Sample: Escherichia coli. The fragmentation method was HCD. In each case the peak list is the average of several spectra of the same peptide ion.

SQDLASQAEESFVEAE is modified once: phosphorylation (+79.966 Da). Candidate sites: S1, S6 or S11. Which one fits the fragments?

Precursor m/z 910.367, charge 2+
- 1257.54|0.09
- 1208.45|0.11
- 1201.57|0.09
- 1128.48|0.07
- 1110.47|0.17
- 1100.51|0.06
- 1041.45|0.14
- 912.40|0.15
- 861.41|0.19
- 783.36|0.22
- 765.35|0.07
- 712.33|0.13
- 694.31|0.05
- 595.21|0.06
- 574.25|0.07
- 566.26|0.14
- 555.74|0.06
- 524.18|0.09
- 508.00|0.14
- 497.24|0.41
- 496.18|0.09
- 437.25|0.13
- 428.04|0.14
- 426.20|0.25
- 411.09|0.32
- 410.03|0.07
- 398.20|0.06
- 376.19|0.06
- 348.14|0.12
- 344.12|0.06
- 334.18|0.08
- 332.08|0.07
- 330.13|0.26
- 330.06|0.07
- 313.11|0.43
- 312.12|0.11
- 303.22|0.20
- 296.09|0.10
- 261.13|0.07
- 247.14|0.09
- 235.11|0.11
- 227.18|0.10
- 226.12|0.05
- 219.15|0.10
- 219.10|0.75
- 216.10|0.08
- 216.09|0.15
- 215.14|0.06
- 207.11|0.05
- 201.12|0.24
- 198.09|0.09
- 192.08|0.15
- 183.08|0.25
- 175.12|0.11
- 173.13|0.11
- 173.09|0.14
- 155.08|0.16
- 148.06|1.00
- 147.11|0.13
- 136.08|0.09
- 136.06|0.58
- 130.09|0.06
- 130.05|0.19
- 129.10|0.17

The assignment to S1 agrees with b3 at 411.09, b4 at 524.18 and b5 at 595.21, while the assignment to S6 does not. b3 at 411.09, b4 at 524.18 and b5 at 595.21 can be explained by S1 but not by S11. The site turns out to be S1: S(+79.97)QDLASQAEESFVEAE.

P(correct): 99%
Peak assignments:
y1 148.06
y2 219.10
y3 348.14
b3 411.09
b4 524.18
b5 595.21
y1-H2O 130.05
y3-H2O 330.13
b2-H3PO4 198.09
b3-H3PO4 313.11
b4-H3PO4 426.20
b5-H3PO4 497.24
b7-H3PO4 712.33
b8-H3PO4 783.36
b9-H3PO4 912.40
b10-H3PO4 1041.45
b11-H3PO4 1128.48
b11-H2O 1208.45
a4 496.18
internal SF-CO 207.11
internal SQ 216.10
internal FV-CO 219.15
internal SF 235.11
internal FV 247.14
internal SFV 334.18
internal FVE 376.19